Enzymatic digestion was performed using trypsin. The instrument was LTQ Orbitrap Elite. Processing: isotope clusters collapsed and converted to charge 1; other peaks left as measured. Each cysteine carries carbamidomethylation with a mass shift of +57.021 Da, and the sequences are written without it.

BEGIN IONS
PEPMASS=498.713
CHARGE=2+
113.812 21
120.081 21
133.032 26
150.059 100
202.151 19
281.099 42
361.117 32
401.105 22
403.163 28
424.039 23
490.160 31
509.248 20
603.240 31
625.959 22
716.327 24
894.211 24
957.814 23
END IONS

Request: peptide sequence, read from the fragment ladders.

The precursor at m/z 498.713 with charge 2+ has a neutral mass of 995.411 Da.

From a start of one proton (1.007), the b ions read from the N-terminal end:
b(n) 361.117: +360.110 = a gap that this step does not resolve
b(n) 490.160: +129.043 = E
b(n) 603.240: +113.080 = L/I
b(n) 716.327: +113.087 = L/I
Last b ion to whole peptide (MH+, less water): 262.08 = a gap consistent with D + F, or D + M(+15.99), or M + M

Result: [gap 360.110]ELL[gap 262.08], incomplete where a mass is shown. I and L are not distinguished.

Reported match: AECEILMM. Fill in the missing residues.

360.110 = AEC(+57.02) (calculated 360.110)
262.08 = MM (calculated 262.081)
The peptide's calculated mass is 995.413 Da.

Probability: 0.99
Fragment matches: y(1) at 150.06 | y(2) at 281.10 | b(3) at 361.12 | b(4) at 490.16 | b(5) at 603.24 | b(6) at 716.33 | CEI internal at 403.16